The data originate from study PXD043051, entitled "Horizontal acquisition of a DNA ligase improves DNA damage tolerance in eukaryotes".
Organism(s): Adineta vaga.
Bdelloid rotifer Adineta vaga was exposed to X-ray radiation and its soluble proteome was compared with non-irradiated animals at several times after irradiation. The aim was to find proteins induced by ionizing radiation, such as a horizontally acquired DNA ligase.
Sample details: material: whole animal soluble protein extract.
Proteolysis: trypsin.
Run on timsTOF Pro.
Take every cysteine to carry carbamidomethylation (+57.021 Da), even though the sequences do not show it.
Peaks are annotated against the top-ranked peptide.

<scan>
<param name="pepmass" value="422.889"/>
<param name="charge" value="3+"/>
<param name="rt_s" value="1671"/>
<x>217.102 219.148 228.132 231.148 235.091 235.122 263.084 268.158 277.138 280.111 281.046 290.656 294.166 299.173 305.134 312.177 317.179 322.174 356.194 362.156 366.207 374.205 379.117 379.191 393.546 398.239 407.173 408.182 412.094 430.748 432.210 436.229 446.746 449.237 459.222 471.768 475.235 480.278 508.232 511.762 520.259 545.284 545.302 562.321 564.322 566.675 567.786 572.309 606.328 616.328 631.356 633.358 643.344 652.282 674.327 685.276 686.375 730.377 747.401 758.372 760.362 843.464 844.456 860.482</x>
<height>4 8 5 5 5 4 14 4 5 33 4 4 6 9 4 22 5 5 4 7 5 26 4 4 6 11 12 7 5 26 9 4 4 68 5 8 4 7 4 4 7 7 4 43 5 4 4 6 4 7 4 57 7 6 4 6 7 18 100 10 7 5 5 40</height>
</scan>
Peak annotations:
- y2, 312.177
- y3, 449.237
- y4, 562.321
- y5, 633.358
- y5++, 317.179
- y6, 747.401
- y6++, 374.205
- y7, 860.482
- y7++, 430.748
- y8++, 480.278
- b3, 407.173
- b4, 520.259
- y2-H2O, 294.166
- y3-NH3, 432.210
- y4-NH3, 545.302
- y5-NH3, 616.328
- y6-NH3, 730.377
- y7-NH3, 843.464
- y8-NH3++, 471.768
- a2, 280.111
- internal LN, 228.132
- internal LNA, 299.173
- internal VLNA, 398.239
- internal NALH, 436.229
Best candidate: CFVLNALHHR (99%)
Modifications: only the fixed ones | Chemical formula: C56H87N19O13S | Calculated mass: 1265.6451 Da | Matched intensity: 71% | Measured neutral mass: 1265.645 Da